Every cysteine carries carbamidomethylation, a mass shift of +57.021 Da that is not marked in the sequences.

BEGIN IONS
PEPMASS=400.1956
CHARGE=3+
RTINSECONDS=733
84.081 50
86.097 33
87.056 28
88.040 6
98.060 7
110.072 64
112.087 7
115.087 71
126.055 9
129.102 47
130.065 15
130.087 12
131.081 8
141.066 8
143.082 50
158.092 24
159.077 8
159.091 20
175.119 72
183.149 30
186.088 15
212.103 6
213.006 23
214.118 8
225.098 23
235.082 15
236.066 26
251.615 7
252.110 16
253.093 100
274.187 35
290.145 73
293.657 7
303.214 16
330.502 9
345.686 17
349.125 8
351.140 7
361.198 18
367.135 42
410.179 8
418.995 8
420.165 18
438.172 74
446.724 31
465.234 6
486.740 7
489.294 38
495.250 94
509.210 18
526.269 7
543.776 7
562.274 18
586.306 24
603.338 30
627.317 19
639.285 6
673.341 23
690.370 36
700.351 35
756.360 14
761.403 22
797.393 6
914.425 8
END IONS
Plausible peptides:
  DHNAASNWRK | very strong
Modifications: none
Calculated mass: 1197.5639 Da
Error: +0.9 ppm
Share of listed intensity explained: 47%
Protein match: Vinculin (DPMN_012852, A0A9D4N7T8)
Protein positions: 684-693
Species: Dreissena polymorpha
Observed mass: 1197.565 Da
Fragment matches:
84.081	Imm-K-NH3
87.056	Imm-N
88.040	a(1)+
110.072	Imm-H
112.087	Imm-R-NH3
129.102	y(1)-H2O+
130.087	y(1)-NH3+
159.091	Imm-W
225.098	a(2)+
235.082	b(2)-H2O+
253.093	b(2)+
293.657	y(4)-NH3++
303.214	y(2)+
345.686	y(5)++
349.125	b(3)-H2O+
367.135	b(3)+
410.179	a(4)+
420.165	b(4)-H2O+
438.172	b(4)+
465.234	y(8)-NH3++
489.294	y(3)+
509.210	b(5)+
586.306	y(4)-NH3+
603.338	y(4)+
673.341	y(5)-NH3+
690.370	y(5)+
761.403	y(6)+

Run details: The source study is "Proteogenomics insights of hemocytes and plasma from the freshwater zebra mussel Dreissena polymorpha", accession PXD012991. The sample was taken from Dreissena polymorpha. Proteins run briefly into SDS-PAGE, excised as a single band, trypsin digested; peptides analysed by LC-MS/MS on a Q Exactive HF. The sample was digested using trypsin.